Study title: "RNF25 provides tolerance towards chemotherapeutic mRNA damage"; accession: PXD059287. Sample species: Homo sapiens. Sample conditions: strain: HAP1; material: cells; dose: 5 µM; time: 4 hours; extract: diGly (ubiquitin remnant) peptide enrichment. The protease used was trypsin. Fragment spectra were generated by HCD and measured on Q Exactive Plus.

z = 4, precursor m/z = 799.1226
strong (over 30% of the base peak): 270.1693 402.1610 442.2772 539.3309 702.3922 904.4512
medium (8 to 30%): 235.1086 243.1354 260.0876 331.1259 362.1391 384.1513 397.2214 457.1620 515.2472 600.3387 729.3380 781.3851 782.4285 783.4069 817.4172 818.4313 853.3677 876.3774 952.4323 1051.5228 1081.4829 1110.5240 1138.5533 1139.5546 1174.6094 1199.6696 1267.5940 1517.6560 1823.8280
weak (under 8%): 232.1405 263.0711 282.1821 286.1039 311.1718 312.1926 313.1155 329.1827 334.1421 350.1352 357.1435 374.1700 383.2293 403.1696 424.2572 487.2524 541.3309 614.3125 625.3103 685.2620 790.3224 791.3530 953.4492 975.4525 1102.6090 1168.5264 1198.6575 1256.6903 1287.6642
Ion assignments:
232.14 → y2
235.11 → SF internal
260.09 → b3
263.07 → DM[+15.9949] internal
270.17 → y5²⁺
313.12 → b4-H2O
331.13 → b4
350.14 → FSD internal
362.14 → VDM[+15.9949] internal
374.17 → a5
384.15 → b5-H2O
397.22 → PGK[+114.0429] internal
402.16 → b5
442.28 → y4
487.25 → a6
515.25 → b6
539.33 → y5
614.31 → b7
625.31 → PGK[+114.0429]PM internal
702.39 → y6
729.34 → b8
817.42 → y7
853.37 → PGK[+114.0429]PMC[+125.0477] internal
876.38 → b9
904.45 → y8
975.45 → b10
1051.52 → y9
1138.55 → y10
1139.55 → y10 13C
1267.59 → y11
Putative IDs:
1. SGDAAIVDM[+15.9949]VPGK[+114.0429]PMC[+125.0477]VESFSDYPPLGR (highly likely, 90%)
Observed mass: 3192.461 Da